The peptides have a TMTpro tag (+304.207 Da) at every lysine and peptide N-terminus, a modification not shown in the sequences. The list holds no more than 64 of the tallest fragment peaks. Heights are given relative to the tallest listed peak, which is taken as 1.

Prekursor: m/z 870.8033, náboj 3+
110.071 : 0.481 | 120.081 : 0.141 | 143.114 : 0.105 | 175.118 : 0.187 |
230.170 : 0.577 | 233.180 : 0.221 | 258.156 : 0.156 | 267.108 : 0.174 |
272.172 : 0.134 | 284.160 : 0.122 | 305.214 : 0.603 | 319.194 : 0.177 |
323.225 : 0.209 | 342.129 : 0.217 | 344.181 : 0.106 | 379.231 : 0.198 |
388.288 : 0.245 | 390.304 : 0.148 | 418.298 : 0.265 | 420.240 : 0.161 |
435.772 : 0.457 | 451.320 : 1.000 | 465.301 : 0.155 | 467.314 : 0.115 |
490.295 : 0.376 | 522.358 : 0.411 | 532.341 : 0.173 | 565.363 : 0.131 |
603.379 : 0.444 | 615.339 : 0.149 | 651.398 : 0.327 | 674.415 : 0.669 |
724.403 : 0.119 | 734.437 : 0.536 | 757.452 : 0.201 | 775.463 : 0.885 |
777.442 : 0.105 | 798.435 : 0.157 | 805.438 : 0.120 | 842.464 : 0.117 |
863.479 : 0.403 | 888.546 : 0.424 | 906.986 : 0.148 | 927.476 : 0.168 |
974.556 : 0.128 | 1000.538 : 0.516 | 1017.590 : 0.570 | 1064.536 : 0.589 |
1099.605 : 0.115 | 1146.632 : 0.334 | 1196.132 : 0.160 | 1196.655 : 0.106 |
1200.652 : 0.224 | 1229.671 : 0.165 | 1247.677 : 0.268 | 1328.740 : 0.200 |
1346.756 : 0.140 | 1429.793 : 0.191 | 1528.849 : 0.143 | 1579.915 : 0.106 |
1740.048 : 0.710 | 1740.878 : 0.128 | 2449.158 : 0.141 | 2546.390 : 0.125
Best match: GQLATLEETVTVHEM(+15.99)EAK [99%]
Elemental formula: C100[13C]14H190N24[15N]4O38S | Theoretical neutral mass: 2609.3868 Da | Precursor error: +0.5 ppm | Matched intensity: 63% | Organism: Mus musculus
Peak labels:
mz,ion
451.320,y1
775.463,b5
674.415,b4
305.214,cleaved tag
1064.536,y6
1017.590,b7
734.437,y4-CH4SO
1000.538,y6-CH4SO
110.071,H immonium
603.379,b3
888.546,b6
522.358,y2
863.479,y5-CH4SO
490.295,b2
1146.632,b8
651.398,y3
1247.677,b9
1200.652,y8-CH4SO
757.452,b5-H2O
1328.740,b10-H2O
1429.793,b11-H2O
267.108,internal HE
927.476,y5
1229.671,b9-H2O
798.435,y4
906.986,b14++
1528.849,b12-H2O
1346.756,b10
842.464,b13++
1099.605,y7-CH4SO
344.181,internal TLE

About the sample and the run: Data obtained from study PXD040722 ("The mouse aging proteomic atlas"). The specimen is from Mus musculus. Recorded for this sample: strain: C57BL/6J; genotype: wild type; mixed in run: ages 6, 15, 24 and 30 months. Enzyme used for proteolysis: trypsin. Recorded on Orbitrap Fusion Lumos.